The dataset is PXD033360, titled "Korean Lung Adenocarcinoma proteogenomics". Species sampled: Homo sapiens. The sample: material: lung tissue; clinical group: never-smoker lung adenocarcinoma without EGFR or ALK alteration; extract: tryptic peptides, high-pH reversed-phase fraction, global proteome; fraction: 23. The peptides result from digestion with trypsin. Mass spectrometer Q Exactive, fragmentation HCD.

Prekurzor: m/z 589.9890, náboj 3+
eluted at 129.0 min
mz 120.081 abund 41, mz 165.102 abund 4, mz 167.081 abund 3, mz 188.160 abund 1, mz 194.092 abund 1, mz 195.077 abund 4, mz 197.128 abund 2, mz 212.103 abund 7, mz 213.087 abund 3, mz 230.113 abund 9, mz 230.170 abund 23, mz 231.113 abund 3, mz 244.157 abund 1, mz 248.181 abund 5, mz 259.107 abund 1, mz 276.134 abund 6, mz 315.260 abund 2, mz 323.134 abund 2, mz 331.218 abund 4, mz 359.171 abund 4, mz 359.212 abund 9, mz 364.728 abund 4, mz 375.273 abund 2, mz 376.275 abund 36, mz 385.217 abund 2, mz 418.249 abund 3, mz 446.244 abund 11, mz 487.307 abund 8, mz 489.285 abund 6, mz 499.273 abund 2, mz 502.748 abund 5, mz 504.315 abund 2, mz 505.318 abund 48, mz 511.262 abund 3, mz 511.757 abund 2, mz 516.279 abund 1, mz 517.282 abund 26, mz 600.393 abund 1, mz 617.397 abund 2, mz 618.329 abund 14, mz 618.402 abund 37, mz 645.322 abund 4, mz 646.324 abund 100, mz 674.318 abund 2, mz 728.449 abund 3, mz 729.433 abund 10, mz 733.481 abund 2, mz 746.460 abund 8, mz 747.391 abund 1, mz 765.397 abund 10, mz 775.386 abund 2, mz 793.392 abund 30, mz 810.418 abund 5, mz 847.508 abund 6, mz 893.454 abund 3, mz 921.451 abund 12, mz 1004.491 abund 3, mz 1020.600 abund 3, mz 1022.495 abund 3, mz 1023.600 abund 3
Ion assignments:
m/z 376.275: y1
m/z 505.318: y2
m/z 618.402: y3
m/z 746.460: y4
m/z 847.508: y5
m/z 359.212: b1
m/z 446.244: b2
m/z 517.282: b3
m/z 646.324: b4
m/z 793.392: b5
m/z 921.451: b6
m/z 1022.495: b7
m/z 487.307: y2-H2O
m/z 244.157: y2-H2O++
m/z 600.393: y3-H2O
m/z 728.449: y4-H2O
m/z 729.433: y4-NH3
m/z 364.728: y4-H2O++
m/z 499.273: b3-H2O
m/z 775.386: b5-H2O
m/z 1004.491: b7-H2O
m/z 331.218: a1
m/z 418.249: a2
m/z 489.285: a3
m/z 618.329: a4
m/z 765.397: a5
m/z 893.454: a6
m/z 212.103: internal QT-H2O
m/z 230.113: internal QT
m/z 276.134: internal FQ
m/z 120.081: imm. F
m/z 230.170: whole tag
Peptide candidates:
1. [TMT6plex]-ESAEFQTQLEK[TMT6plex]	99%
Formula: C72[13C]8H128N16[15N]2O26
Theoretical neutral mass: 1766.9456 Da
Error: -0.3 ppm
Source protein: Nucleoprotein TPR (TPR, P12270)
Organism: Homo sapiens
Observed mass: 1766.945 Da